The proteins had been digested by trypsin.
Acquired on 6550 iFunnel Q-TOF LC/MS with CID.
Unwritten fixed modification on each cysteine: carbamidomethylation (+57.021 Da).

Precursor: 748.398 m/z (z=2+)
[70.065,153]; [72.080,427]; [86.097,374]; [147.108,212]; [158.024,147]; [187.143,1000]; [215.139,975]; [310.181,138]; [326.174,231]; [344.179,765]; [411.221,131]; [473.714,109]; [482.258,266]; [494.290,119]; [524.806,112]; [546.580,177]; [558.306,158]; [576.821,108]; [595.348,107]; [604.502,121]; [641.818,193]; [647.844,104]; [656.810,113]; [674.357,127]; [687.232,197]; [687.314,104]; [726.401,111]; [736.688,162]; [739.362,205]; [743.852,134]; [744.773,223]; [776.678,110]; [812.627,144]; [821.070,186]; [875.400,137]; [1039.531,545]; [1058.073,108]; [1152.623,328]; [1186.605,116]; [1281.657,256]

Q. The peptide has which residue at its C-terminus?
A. Lysine (K)

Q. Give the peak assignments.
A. 86.097 is imm(L/I) | 187.143 is a2 | 215.139 is b2 | 310.181 is y2 | 326.174 is b3-H2O | 344.179 is b3 | 411.221 is y3 | 482.258 is y4 | 558.306 is b5 | 576.821 is y10^2 | 595.348 is y5 | 1039.531 is y9 | 1152.623 is y10 | 1186.605 is b11 | 1281.657 is y11

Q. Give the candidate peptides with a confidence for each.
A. TLEITDDILATYK (0.99)

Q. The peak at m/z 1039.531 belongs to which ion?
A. The m/z 1039.531 peak is y9, meaning the last 9 residues (TDDILATYK), charge 1+.